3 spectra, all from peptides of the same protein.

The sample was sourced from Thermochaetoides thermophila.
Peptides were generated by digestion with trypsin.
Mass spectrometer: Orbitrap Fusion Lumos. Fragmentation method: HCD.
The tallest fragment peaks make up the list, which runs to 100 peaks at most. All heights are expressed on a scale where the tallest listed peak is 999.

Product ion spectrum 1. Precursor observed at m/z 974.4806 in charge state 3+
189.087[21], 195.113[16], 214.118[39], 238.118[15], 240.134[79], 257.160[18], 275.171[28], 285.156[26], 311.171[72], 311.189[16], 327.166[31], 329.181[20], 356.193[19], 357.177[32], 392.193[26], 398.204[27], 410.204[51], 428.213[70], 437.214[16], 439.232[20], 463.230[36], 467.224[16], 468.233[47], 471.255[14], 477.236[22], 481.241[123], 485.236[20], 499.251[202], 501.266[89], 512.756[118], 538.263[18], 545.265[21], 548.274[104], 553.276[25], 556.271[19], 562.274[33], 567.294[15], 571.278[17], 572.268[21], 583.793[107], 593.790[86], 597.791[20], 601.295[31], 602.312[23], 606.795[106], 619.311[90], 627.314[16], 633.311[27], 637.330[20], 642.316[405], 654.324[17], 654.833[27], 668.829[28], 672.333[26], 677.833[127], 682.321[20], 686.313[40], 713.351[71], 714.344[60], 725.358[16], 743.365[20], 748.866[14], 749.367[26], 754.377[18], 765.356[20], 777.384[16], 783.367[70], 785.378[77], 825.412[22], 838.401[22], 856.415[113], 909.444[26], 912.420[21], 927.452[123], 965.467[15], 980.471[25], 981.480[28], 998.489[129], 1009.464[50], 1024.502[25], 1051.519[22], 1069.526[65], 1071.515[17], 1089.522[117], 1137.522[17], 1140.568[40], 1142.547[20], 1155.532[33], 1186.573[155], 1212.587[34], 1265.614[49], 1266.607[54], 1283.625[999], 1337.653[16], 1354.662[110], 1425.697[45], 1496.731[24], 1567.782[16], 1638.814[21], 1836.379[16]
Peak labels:
189.09 b2
195.11 internal PP
214.12 internal AAA
240.13 internal PAA
257.16 y2-H2O
275.17 y2
285.16 internal AAAA
311.17 internal PAAA
327.17 internal SPAA
329.18 a4
357.18 b4
410.20 b5-H2O
428.21 b5
439.23 internal PPPF
471.26 a6
481.24 b6-H2O
485.24 internal PSAASA
499.25 b6
501.27 y4
545.27 y9 2+
553.28 internal PPPFN
593.79 y10 2+
602.31 y5
633.31 y11-H2O 2+
642.32 y11 2+
668.83 y12-H2O 2+
677.83 y12 2+
682.32 internal PPPFNE
686.31 internal PPFNET
713.35 y13 2+
748.87 y14 2+
749.37 y14 2+ 13C
754.38 b9
825.41 b10
965.47 b12-H2O
1071.52 y9-H2O
1089.52 y9
1186.57 y10
1212.59 b15
1265.61 b16-H2O
1266.61 y11-NH3
1283.63 b16
1354.66 b17
1425.70 b18
1496.73 b19
1567.78 b20
1638.81 b21
Matches:
1) TSPAAAPSAASASAAAAAAAAPPPFNETPEQK, probability 0.99

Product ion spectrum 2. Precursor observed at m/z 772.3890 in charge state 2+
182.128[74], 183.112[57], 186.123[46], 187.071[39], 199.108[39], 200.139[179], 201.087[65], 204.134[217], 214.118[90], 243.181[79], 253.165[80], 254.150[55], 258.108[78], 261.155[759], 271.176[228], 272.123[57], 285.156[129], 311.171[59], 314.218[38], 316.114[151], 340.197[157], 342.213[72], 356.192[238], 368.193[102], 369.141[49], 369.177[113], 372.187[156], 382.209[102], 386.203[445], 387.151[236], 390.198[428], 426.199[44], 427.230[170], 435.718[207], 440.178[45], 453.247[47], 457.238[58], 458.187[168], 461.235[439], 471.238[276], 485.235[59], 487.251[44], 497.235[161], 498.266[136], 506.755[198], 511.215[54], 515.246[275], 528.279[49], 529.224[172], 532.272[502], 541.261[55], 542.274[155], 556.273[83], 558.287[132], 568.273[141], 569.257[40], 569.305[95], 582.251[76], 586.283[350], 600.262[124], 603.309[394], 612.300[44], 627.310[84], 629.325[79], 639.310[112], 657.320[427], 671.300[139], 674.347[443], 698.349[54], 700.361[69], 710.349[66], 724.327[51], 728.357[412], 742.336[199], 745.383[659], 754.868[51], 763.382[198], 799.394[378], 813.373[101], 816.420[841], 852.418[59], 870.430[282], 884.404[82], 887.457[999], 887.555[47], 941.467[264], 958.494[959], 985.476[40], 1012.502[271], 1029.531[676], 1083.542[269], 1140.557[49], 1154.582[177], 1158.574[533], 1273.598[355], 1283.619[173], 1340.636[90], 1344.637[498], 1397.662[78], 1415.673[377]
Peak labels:
182.13 b2-H2O
183.11 b2-NH3
186.12 y2-H2O
187.07 internal AD
200.14 b2
201.09 internal EA
204.13 y2
214.12 internal AAA
243.18 a3
253.17 b3-H2O
254.15 b3-NH3
258.11 internal AAD
261.16 y3
271.18 b3
272.12 internal EAA
285.16 internal AAAA
316.11 internal ADE
368.19 b4-H2O
369.18 b4-NH3
372.19 y4-H2O
386.20 b4
387.15 internal AADE
390.20 y4
435.72 b10 2+
461.24 y5
471.24 b11 2+
487.25 a5
497.24 b5-H2O
506.76 b12 2+
515.25 b5
532.27 y6
542.27 b13 2+
558.29 a6
568.27 b6-H2O
569.26 b6-NH3
586.28 b6
603.31 y7
629.33 a7
639.31 b7-H2O
657.32 b7
674.35 y8
700.36 a8
710.35 b8-H2O
728.36 b8
745.38 y9
763.38 parent-H2O 2+
799.39 b9
816.42 y10
852.42 b10-H2O
870.43 b10
887.46 y11
941.47 b11
958.49 y12
1012.50 b12
1029.53 y13
1083.54 b13
1140.56 y14-H2O
1154.58 b14
1158.57 y14
1273.60 y15
1283.62 b15
1340.64 b16
1344.64 y16
1397.66 b17
1415.67 y17
Matches:
1) KAADEAAAAAAAAAEGGK, probability 0.99

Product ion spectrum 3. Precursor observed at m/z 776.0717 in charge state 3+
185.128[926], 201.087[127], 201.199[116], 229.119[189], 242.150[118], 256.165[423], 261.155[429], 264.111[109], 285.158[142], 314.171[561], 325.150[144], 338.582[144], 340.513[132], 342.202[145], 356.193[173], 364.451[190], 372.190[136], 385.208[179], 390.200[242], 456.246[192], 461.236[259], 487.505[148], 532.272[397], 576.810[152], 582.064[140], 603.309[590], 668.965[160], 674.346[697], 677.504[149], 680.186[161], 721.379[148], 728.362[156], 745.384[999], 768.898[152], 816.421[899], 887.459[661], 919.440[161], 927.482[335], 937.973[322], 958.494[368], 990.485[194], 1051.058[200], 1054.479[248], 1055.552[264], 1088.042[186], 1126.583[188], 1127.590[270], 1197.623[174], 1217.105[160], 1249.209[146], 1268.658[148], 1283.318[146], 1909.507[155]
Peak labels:
185.13 b2
201.09 internal EA
261.16 y3
285.16 internal AAAA
314.17 b3
372.19 y4-H2O
385.21 b4
390.20 y4
456.25 b5
461.24 y5
532.27 y6
603.31 y7
674.35 y8
728.36 y9-NH3
745.38 y9
816.42 y10
887.46 y11
958.49 y12
Matches:
1) ALEAAQAKKAADEAAAAAAAAAEGGK, probability 0.99

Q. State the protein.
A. Cytochrome oxidase c assembly-domain-containing protein (CTHT_0044980, G0S990, Chaetomium thermophilum).

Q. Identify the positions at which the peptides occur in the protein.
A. TSPAAAPSAASASAAAAAAAAPPPFNETPEQK (48-79), ALEAAQAKKAADEAAAAAAAAAEGGK (326-351), KAADEAAAAAAAAAEGGK (334-351).

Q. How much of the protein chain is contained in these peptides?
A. They cover 58 of 360 residues (16%).